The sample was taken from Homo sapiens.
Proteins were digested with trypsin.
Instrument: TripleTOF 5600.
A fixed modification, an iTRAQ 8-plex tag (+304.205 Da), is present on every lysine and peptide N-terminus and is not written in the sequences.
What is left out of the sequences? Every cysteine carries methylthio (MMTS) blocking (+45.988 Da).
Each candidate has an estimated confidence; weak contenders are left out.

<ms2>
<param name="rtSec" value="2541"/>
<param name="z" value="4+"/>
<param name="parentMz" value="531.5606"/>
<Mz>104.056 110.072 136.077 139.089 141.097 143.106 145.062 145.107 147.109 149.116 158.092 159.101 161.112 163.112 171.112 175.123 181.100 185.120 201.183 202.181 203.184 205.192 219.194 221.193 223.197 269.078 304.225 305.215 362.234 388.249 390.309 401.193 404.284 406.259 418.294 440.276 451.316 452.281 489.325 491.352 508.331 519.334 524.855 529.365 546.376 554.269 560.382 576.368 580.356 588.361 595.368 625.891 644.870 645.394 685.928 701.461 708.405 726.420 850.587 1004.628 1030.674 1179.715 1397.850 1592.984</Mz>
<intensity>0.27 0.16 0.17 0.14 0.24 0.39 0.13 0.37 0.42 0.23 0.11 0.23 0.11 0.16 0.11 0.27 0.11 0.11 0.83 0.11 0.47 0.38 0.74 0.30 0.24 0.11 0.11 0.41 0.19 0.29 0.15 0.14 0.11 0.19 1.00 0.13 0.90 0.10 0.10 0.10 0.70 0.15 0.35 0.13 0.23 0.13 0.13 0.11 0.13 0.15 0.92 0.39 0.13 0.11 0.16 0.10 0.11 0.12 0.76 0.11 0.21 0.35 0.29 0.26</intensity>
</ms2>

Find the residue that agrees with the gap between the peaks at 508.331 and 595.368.
Difference 87.037, in line with serine (S) (residue mass 87.032).

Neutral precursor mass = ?
The m/z less the proton mass (1.00728), all multiplied by 4, is 2122.213 Da.

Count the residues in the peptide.
11 residues in total.

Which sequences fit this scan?
LKPTMAFMSGK (0.90)

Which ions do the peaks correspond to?
  104.056 immonium M
  390.309 a1
  418.294 b1
  451.316 y1
  508.331 y2
  524.855 b4(2+)
  595.368 y3
  625.891 b6(2+)
  708.405 y4-H2O
  726.420 y4
  850.587 b2
  1030.674 b4-H2O
  1179.715 b5
  1397.850 b7

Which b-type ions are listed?
b1, b2, b4, b5, b6 and b7.

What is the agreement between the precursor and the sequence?
The calculated value is m/z 531.5675, and the resulting error is -13.1 ppm.

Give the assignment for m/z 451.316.
m/z 451.316 represents y1, namely the last residue (K), charge 1+.

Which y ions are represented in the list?
y1, y2, y3 and y4.